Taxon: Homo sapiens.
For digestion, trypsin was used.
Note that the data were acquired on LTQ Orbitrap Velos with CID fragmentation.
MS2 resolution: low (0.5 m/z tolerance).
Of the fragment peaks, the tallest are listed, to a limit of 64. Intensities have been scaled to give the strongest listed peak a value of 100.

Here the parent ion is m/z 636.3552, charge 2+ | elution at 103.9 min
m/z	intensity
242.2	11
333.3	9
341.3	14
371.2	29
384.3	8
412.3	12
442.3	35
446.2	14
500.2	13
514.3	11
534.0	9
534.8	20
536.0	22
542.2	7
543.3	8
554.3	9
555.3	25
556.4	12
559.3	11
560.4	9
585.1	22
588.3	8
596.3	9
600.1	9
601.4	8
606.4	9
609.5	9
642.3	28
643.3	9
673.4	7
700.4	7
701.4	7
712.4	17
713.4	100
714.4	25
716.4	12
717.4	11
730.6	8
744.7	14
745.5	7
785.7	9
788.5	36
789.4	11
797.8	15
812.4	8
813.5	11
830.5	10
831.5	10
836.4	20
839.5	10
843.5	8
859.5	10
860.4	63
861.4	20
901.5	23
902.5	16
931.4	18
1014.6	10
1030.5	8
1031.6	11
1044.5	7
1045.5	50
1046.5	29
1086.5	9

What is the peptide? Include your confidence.
LINAFASLAEGR(+10.01)
Match probability: 0.99

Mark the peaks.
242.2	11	y2
333.3	9	unassigned
341.3	14	b3
371.2	29	y3
384.3	8	a4
412.3	12	b4
442.3	35	y4
446.2	14	unassigned
500.2	13	unassigned
514.3	11	unassigned
534.0	9	unassigned
534.8	20	unassigned
536.0	22	unassigned
542.2	7	b5-NH3
543.3	8	unassigned
554.3	9	unassigned
555.3	25	y5
556.4	12	y5 M+1
559.3	11	b5
560.4	9	unassigned
585.1	22	unassigned
588.3	8	unassigned
596.3	9	unassigned
600.1	9	unassigned
601.4	8	unassigned
606.4	9	unassigned
609.5	9	unassigned
642.3	28	y6
643.3	9	y6 M+1
673.4	7	unassigned
700.4	7	b7-NH3
701.4	7	unassigned
712.4	17	unassigned
713.4	100	y7
714.4	25	y7 M+1
716.4	12	unassigned
717.4	11	unassigned
730.6	8	unassigned
744.7	14	unassigned
745.5	7	unassigned
785.7	9	unassigned
788.5	36	unassigned
789.4	11	unassigned
797.8	15	unassigned
812.4	8	b8-H2O
813.5	11	b8-NH3
830.5	10	b8
831.5	10	unassigned
836.4	20	unassigned
839.5	10	unassigned
843.5	8	y8-NH3
859.5	10	unassigned
860.4	63	y8
861.4	20	y8 M+1
901.5	23	b9
902.5	16	b9 M+1
931.4	18	y9
1014.6	10	unassigned
1030.5	8	b10
1031.6	11	unassigned
1044.5	7	unassigned
1045.5	50	y10
1046.5	29	y10 M+1
1086.5	9	unassigned

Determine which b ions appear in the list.
b3, b4, b5, b8, b9 and b10.